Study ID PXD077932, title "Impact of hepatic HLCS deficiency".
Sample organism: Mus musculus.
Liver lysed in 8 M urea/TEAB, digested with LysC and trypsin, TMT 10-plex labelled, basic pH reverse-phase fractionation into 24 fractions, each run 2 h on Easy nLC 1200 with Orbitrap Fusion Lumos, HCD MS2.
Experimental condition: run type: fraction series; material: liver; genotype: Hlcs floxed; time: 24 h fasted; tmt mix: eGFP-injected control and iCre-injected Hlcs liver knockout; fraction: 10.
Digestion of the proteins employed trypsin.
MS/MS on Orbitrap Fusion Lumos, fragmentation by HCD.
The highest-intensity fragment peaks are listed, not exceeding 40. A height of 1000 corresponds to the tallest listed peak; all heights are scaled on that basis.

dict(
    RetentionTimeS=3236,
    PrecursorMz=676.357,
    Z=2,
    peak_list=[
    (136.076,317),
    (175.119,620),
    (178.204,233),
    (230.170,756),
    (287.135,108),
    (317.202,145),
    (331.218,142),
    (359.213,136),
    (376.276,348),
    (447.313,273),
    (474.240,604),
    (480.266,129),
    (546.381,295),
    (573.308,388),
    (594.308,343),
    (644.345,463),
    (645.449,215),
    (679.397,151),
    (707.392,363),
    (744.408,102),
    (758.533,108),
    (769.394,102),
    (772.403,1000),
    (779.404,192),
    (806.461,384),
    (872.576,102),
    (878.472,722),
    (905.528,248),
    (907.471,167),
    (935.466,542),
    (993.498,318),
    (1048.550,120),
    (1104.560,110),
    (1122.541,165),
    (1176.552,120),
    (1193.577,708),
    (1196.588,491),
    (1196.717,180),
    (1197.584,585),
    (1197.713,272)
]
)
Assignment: (tmt)-EDVAQYIER (99%)
Elemental formula: C56[13C]4H95N14[15N]O20 | Monoisotopic mass: 1350.6982 Da | Share of listed intensity explained: 52% | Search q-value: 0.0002
Fragment ions:
175.119: y1 +R
779.404: y6
878.472: y7 +V
993.498: y8 +D
359.213: b1 +(tmt)-E
474.240: b2 +D
573.308: b3 +V
644.345: b4 +A
772.403: b5 +Q
935.466: b6 +Y
1048.550: b7 +I
287.135: y2-NH3
331.218: a1
744.408: a5
907.471: a6
136.076: immonium Y
230.170: cleaved tag